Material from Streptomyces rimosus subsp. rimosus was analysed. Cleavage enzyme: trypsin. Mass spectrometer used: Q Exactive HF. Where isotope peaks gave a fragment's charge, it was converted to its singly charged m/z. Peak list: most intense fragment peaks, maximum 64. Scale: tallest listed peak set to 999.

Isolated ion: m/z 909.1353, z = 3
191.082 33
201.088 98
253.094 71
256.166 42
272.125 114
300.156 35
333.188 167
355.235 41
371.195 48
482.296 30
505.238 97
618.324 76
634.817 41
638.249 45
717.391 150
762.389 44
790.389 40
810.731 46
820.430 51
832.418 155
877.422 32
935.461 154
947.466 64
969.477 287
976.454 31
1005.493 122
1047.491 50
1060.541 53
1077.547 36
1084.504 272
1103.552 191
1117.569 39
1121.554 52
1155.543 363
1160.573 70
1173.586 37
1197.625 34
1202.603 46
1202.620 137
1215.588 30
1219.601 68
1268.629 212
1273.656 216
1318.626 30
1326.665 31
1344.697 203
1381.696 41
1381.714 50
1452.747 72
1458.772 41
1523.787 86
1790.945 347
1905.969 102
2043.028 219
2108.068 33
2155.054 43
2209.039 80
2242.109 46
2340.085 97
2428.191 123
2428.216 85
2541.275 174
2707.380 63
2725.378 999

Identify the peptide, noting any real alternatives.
{"ALIGEAQHDPAVAALLADHDVIGDSAR": "secure, 99%"}

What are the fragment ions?
333.188 (y3) | 505.238 (y5) | 618.324 (y6) | 717.391 (y7) | 832.418 (y8) | 969.477 (y9) | 1084.504 (y10) | 1155.543 (y11) | 1268.629 (y12) | 634.817 (y12²⁺) | 1381.714 (y13) | 1452.747 (y14) | 1523.787 (y15) | 762.389 (y15²⁺) | 1790.945 (y18) | 1905.969 (y19) | 2043.028 (y20) | 2242.109 (y22) | 2428.191 (y24) | 2541.275 (y25) | 355.235 (b4) | 820.430 (b8) | 935.461 (b9) | 1103.552 (b11) | 1202.620 (b12) | 1273.656 (b13) | 1344.697 (b14) | 2108.068 (b21) | 201.088 (internal-EA) | 253.094 (internal-HD) | 256.166 (internal-AAL) | 300.156 (internal-IGE) | 371.195 (internal-IGEA)

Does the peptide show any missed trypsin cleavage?
None.

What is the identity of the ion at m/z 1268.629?
Peak m/z 1268.629 -> y12: the last 12 residues (LADHDVIGDSAR), charge 1+.

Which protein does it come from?
Transcriptional regulator, TetR family (SRIMR7_06160, A0ABY3YUL9), residues 109 to 135.